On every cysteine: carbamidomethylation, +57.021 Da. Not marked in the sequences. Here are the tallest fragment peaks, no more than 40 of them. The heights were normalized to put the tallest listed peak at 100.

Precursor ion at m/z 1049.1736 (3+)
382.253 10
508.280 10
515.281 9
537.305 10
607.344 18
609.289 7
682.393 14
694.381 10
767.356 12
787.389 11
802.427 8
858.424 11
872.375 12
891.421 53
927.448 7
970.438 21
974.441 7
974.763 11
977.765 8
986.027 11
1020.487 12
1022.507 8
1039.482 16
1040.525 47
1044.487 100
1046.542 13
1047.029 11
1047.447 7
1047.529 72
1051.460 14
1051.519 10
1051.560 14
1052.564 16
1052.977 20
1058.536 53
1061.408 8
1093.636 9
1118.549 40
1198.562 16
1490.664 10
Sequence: SSSEPLSVASLPPIEGDMMVVQPDVNDGFK
Match confidence: 60%
Alternative assignments: -
Interpreted peaks: internal PPIEGD at 609.289, b8 at 787.389, b9 at 858.424, y8 at 891.421, b10-18 at 927.448, b11-18 at 1040.525, y19^2 at 1044.487, b11 at 1058.536, y10 at 1118.549

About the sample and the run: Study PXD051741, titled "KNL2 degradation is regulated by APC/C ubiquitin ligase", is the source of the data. The sample was prepared from Arabidopsis thaliana. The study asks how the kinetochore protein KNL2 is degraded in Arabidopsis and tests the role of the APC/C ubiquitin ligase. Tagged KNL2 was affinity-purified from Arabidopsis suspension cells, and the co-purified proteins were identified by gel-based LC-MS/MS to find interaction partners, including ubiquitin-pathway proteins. Sample details: extract: IgG bead affinity purification, in-gel tryptic digest. Cleaved with trypsin. MS/MS acquired on maXis.